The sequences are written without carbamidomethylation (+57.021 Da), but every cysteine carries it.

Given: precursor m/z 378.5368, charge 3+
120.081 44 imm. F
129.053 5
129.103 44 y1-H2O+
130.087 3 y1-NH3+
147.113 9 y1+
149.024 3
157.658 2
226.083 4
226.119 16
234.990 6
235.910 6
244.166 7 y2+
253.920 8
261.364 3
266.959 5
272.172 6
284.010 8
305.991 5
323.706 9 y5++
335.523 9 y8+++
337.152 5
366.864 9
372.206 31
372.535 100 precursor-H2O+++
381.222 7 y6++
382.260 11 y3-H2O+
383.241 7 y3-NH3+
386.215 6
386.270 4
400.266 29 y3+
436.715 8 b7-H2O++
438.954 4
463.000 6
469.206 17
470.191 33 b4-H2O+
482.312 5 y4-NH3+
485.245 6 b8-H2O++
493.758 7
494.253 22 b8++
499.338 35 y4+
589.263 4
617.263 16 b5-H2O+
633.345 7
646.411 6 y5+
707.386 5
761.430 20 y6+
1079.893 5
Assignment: EN[+0.9840]KDFVRPK
Conf.: high, 90%
Alternatives: ENKDFVRPK isolated at M+1 (very low, 10%)
Modified residues: deamidation on N2 | Calculated monoisotopic mass: 1132.5877 Da | Error: +0.8 ppm | Share of listed intensity explained: 70% | Bond coverage: 7 of 8 | From protein: Neuronal migration protein doublecortin (DCX, O43602) | Location: 172-180 | Species: Homo sapiens

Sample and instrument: The biological source of the sample is Homo sapiens. Peptides were produced with trypsin as the protease. Tandem mass spectra were obtained by HCD.